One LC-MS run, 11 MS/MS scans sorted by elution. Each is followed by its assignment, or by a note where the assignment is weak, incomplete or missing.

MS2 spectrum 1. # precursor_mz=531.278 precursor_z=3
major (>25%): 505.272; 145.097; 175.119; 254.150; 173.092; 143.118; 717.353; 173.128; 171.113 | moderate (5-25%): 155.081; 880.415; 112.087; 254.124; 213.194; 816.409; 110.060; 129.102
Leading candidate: ATVAVNRYPDATASR
How sure: fairly high, 90%
Calculated mass: 1590.8114 Da
Measured neutral mass: 1590.812 Da
Annotation: 175.12 y1 +R | 505.27 y5 | 717.35 y7 +PD | 880.42 y8 +Y | 173.09 b2 +AT | 155.08 b2-H2O | 254.15 b3-H2O | 145.10 a2 | 143.12 int(VA-CO) | 171.11 int(VA) | 112.09 imm. R-NH3

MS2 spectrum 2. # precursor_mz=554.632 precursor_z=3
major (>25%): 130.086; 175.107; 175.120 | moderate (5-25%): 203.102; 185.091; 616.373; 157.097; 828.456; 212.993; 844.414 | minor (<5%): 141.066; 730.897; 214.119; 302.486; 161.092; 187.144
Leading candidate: TTTSSSIRPDVQTLR
How sure: fairly high, 90%
Calculated mass: 1660.8744 Da
Measured neutral mass: 1660.874 Da
Annotation: 175.12 y1 +R | 616.37 y5 | 828.46 y7 +PD | 203.10 b2 +TT | 185.09 b2-H2O | 175.11 a2

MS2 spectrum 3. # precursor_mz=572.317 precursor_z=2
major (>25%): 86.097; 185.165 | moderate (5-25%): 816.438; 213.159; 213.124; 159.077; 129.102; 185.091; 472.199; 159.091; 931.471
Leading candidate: VIDPSTGEVVK
How sure: low, 60%
Measured neutral mass: 1142.619 Da
Annotation: 816.44 y8 | 931.47 y9 +D | 213.16 b2 +VI | 129.10 y1-H2O | 185.17 a2 | 159.08 int(TG) | 185.09 int(PS) | 86.10 imm. L/I

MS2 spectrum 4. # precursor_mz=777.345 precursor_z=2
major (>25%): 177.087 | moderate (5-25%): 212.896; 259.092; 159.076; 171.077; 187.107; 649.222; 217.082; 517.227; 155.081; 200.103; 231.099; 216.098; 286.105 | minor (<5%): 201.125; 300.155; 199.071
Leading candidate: AGASTELDTSSEEVSA
How sure: low, 60%
Measured neutral mass: 1552.675 Da
Annotation: 177.09 y2 +SA | 200.10 b3 +AGA | 517.23 b6 +STE | 159.08 y2-H2O | 187.11 int(VS) | 199.07 int(DT-H2O) | 216.10 int(GAS) | 217.08 int(DT) | 231.10 int(TE) | 259.09 int(EE)

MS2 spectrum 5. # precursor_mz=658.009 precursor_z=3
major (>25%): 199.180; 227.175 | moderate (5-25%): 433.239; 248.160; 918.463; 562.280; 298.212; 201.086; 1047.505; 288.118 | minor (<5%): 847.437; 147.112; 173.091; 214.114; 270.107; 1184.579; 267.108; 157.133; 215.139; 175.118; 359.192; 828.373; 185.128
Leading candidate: LLAESIVRFDEHEGQTK
How sure: fairly high, 90%
Calculated mass: 1971.0062 Da
Measured neutral mass: 1971.005 Da
Annotation: 147.11 y1 +K | 248.16 y2 +T | 433.24 y4 +GQ | 562.28 y5 +E | 227.18 b2 +LL | 298.21 b3 +A | 359.19 y3-NH3 | 199.18 a2 | 157.13 int(LA-CO) | 173.09 int(AE-CO) | 185.13 int(LA) | 201.09 int(AE) | 267.11 int(EH) | 270.11 int(AES-H2O) | 288.12 int(AES)

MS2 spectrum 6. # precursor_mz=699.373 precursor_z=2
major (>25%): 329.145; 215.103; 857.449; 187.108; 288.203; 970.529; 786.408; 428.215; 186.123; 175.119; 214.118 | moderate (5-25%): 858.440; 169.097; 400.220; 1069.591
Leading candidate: DVNVIASPAQDIR
How sure: high, 99%
Calculated mass: 1396.7310 Da
Measured neutral mass: 1396.731 Da
Annotation: 175.12 y1 +R | 288.20 y2 +I | 786.41 y7 | 857.45 y8 +A | 970.53 y9 +I | 1069.59 y10 +V | 215.10 b2 +DV | 329.15 b3 +N | 428.22 b4 +V | 187.11 a2 | 400.22 a4 | 169.10 int(PA) | 186.12 int(VN-CO) | 214.12 int(VN)

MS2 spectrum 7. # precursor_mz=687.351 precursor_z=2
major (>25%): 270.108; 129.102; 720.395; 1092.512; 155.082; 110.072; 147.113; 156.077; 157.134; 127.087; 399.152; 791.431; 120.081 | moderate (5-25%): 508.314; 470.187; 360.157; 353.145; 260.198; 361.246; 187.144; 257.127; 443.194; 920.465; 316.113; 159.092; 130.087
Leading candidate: LAPGDEAPDFTLK
How sure: high, 99%
Calculated mass: 1372.6874 Da
Measured neutral mass: 1372.687 Da
Annotation: 147.11 y1 +K | 260.20 y2 +L | 361.25 y3 +T | 508.31 y4 +F | 720.40 y6 +PD | 791.43 y7 +A | 920.47 y8 +E | 1092.51 y10 +GD | 129.10 y1-H2O | 130.09 y1-NH3 | 157.13 a2 | 270.11 int(PGD) | 316.11 int(DEA) | 360.16 int(PDF) | 399.15 int(PGDE) | 470.19 int(PGDEA) | 120.08 imm. F

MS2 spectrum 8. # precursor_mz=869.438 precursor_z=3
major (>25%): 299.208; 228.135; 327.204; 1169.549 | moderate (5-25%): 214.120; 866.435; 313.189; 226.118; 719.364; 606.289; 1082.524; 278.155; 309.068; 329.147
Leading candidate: LGGVVSANKGADPSLASSEFLQEAMK
How sure: fairly high, 90%
Calculated mass: 2605.3058 Da
Measured neutral mass: 2605.292 Da
Annotation: 278.16 y2 +MK | 606.29 y5 +QEA | 719.36 y6 +L | 866.44 y7 +F | 1082.52 y9 +SE | 1169.55 y10 +S | 228.14 b3 +LGG | 327.20 b4 +V | 299.21 a4 | 214.12 int(GGV) | 313.19 int(GGVV) | 329.15 int(QEA)

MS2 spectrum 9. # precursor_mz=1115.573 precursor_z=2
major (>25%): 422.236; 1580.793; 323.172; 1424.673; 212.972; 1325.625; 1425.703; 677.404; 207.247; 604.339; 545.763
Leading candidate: DLPPQVGVVLAYSGDDKETAR
How sure: low, 60%
Measured neutral mass: 2229.131 Da
Annotation: 604.34 y5 | 1325.63 y12 | 1424.67 y13 +V | 1580.79 y15 +GV | 323.17 int(PPQ)

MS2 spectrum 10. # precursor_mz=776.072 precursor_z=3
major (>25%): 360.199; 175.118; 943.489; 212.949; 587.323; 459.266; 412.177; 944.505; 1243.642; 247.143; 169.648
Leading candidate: AGTEAVGVVDAIGSGVENLQVGQR
How sure: fairly high, 90%
Calculated mass: 2325.1925 Da
Measured neutral mass: 2325.194 Da
Annotation: 175.12 y1 +R | 360.20 y3 +GQ | 459.27 y4 +V | 587.32 y5 +Q | 943.49 y8 +ENL | 1243.64 y12 | 412.18 b5-H2O

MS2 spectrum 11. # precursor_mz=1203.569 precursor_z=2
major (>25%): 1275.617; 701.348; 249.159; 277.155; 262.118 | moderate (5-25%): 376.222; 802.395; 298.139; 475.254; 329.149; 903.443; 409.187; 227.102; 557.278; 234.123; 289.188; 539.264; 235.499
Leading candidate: YIVFNFDTMPFGATTPEADAAK
How sure: fairly high, 90%
Calculated mass: 2405.1249 Da
Measured neutral mass: 2405.123 Da
Annotation: 289.19 y3 +AAK | 475.25 y5 +AD | 701.35 y7 +PE | 802.40 y8 +T | 903.44 y9 +T | 1275.62 y13 | 277.16 b2 +YI | 376.22 b3 +V | 249.16 a2 | 227.10 int(PE) | 234.12 int(FN-CO) | 262.12 int(FN) | 298.14 int(PEA) | 409.19 int(FNF)

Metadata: Species sampled: Microbacterium sp. LEw-1055. Conditions of this sample: strain: Viu22. Enzymatic digestion was performed using trypsin. Instrument used: Q Exactive HF.